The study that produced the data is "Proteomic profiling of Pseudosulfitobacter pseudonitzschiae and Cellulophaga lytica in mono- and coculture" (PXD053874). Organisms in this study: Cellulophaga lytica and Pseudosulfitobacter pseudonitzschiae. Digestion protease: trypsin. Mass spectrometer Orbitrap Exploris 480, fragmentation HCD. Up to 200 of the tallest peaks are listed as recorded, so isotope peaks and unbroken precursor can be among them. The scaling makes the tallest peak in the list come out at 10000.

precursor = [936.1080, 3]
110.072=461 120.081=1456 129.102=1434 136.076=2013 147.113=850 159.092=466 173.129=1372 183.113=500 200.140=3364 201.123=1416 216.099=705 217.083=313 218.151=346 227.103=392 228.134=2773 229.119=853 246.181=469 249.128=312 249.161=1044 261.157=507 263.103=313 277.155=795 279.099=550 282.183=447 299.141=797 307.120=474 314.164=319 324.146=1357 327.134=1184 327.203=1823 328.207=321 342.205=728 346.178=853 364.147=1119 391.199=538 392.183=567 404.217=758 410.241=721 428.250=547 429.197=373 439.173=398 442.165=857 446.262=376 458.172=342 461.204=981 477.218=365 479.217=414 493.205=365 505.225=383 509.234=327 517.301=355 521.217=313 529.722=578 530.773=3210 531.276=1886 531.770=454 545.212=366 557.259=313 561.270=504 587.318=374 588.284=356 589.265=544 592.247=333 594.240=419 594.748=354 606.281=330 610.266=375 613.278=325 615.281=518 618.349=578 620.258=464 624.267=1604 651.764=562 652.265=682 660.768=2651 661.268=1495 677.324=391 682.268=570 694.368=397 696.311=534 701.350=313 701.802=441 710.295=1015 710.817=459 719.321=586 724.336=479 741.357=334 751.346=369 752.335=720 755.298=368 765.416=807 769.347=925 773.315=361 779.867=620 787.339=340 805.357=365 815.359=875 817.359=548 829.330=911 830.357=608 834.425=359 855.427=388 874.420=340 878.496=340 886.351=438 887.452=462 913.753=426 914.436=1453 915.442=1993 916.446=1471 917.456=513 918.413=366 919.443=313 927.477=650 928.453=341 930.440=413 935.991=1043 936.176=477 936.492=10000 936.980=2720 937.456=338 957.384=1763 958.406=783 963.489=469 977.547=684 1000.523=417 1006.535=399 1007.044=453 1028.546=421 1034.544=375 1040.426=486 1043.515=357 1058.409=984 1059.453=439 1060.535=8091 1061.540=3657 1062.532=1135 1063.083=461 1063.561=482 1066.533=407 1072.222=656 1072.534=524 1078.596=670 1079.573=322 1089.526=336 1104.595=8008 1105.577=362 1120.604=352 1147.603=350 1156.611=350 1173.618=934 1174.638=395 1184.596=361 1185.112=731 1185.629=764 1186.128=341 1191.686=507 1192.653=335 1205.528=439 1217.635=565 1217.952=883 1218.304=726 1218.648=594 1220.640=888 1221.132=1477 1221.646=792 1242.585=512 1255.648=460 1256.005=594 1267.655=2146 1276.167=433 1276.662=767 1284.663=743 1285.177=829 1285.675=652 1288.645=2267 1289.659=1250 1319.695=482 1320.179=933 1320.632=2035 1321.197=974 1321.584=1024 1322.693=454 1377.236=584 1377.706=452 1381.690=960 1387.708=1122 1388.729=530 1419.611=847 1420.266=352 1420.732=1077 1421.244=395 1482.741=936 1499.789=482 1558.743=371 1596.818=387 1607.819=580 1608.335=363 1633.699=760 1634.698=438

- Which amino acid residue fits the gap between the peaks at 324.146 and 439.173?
  A residue mass of 115.027, that of aspartate (D), matches the observed gap of 115.027.

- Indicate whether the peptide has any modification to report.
  Modifications to report: none.

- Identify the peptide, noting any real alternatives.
  WHDENFGATFDVVDIPEEMKAEVK
ID confidence: secure

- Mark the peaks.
  - 110.072: imm. H
- 120.081: imm. F
- 129.102: y1-18
- 147.113: y1
- 159.092: imm. W
- 246.181: y2
- 324.146: b2
- 428.250: y4-18
- 429.197: int(DVVD)
- 439.173: b3
- 446.262: y4
- 521.217: b9-17^2
- 529.722: b9^2
- 530.773: y9^2
- 531.276: y9^2 13C
- 587.318: y10^2
- 594.240: b10-18^2
- 615.281: int(PEEMK)
- 651.764: b11-18^2
- 652.265: b11-17^2
- 660.768: b11^2
- 661.268: b11^2 13C
- 682.268: b5
- 694.368: y12^2
- 701.802: b12-17^2
- 710.295: b12^2
- 817.359: b14^2
- 829.330: b6
- 886.351: b7
- 930.440: parent-17^3
- 957.384: b8
- 963.489: y8
- 1040.426: b9-18
- 1043.515: y9-17
- 1060.535: y9
- 1061.540: y9 13C
- 1156.611: y10-17
- 1173.618: y10
- 1288.645: y11
- 1289.659: y11 13C
- 1321.584: b23-18^2
- 1387.708: y12
- 1419.611: b12
- 1633.699: b14
- 1634.698: b14 13C

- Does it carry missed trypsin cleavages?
  The chain stayed uncut after K20, which makes 1.